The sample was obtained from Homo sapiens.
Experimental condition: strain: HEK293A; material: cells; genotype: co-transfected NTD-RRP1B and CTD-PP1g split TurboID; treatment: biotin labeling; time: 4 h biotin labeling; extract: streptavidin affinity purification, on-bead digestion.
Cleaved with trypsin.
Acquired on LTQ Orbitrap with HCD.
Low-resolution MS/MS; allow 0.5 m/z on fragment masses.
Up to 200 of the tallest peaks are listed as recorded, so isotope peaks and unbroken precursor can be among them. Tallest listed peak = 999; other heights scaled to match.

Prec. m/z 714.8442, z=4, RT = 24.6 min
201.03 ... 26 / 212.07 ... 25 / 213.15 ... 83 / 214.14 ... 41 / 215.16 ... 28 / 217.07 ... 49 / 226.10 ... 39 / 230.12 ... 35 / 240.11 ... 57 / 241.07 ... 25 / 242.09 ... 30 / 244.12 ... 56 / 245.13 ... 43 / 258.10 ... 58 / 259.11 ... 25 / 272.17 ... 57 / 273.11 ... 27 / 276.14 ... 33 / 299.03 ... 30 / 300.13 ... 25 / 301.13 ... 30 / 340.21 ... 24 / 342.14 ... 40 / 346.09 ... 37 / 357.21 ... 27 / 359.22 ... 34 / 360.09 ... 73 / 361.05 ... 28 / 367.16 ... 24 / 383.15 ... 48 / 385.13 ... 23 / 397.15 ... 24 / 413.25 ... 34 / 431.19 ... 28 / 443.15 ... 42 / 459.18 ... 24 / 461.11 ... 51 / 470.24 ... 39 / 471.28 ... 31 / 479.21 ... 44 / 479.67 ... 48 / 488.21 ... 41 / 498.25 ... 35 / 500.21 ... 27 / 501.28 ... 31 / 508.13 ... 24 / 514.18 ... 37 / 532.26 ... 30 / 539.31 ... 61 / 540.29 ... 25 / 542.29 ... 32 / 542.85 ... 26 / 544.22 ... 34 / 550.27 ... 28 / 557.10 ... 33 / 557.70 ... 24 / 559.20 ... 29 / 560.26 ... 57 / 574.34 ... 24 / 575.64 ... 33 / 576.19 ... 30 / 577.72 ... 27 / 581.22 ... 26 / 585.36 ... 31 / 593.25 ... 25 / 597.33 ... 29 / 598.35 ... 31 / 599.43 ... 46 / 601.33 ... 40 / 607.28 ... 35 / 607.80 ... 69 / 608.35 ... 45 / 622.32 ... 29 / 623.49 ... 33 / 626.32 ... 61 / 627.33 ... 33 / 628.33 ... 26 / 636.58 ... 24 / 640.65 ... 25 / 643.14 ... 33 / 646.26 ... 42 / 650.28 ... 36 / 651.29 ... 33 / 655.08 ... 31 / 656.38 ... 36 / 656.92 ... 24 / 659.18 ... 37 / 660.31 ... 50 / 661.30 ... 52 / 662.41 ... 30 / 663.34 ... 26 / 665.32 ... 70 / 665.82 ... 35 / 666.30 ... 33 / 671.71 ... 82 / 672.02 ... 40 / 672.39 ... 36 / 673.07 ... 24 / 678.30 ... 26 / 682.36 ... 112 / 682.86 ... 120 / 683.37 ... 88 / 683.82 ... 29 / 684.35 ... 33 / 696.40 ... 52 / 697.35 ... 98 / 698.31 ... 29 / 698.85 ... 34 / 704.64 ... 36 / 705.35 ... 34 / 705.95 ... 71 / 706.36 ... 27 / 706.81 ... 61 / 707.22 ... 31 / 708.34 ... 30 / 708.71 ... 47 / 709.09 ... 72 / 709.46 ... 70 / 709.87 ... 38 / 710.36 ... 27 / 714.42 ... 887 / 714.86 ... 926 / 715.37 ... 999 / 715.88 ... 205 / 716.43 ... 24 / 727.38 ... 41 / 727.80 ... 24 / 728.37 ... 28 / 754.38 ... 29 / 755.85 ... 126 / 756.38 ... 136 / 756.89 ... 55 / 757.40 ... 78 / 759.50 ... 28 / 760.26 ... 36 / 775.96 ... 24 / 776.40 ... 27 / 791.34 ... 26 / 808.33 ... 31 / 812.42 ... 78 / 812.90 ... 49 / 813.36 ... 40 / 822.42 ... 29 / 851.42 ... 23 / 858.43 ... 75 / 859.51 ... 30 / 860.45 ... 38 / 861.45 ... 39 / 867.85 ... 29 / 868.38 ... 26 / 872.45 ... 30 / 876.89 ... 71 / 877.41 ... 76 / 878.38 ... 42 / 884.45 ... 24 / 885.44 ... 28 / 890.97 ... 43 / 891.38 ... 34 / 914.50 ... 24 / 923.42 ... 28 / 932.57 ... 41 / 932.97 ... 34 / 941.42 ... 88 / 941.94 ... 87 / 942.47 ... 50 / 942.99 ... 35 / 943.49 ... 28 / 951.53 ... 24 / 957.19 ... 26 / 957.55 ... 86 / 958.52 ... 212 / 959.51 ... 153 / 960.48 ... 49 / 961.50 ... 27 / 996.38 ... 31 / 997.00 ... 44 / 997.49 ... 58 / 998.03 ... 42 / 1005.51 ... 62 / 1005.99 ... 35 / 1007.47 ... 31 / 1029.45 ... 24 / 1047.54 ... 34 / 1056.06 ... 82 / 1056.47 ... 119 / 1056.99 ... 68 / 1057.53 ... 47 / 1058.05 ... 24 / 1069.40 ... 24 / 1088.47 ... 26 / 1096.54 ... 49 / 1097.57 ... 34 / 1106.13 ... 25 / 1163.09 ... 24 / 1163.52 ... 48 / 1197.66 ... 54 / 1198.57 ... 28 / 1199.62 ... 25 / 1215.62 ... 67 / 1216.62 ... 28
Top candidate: SVTNEDVTQEELGGAKTHTTMSGVAHR as its M+1 isotope (confidence 0.60); else SVTNEDVTQ[Deamidated]EELGGAKTHTTMSGVAHR (confidence 0.15); else SVTN[Deamidated]EDVTQEELGGAKTHTTMSGVAHR (confidence 0.10)
From protein: Propionyl-CoA carboxylase beta chain, mitochondrial (PCCB, P05166)
Protein's organism: Homo sapiens
Precursor neutral mass: 2855.348 Da (M+1 peak)
Marked peaks for the leading candidate: 383.15 is y3 | 539.31 is y5 | 540.29 is y5 M+1 | 626.32 is y6 | 627.33 is y6 M+1 | 646.26 is b6 | 756.38 is y15++ | 812.42 is y16++ | 858.43 is y8 | 859.51 is y8 M+1 | 877.41 is y17++ | 941.42 is y18++ | 1005.51 is y19++ | 1056.47 is y20++ | 1096.54 is y10 | 1097.57 is y10 M+1 | 1163.09 is y22++ | 1197.66 is y11 | 1198.57 is y11 M+1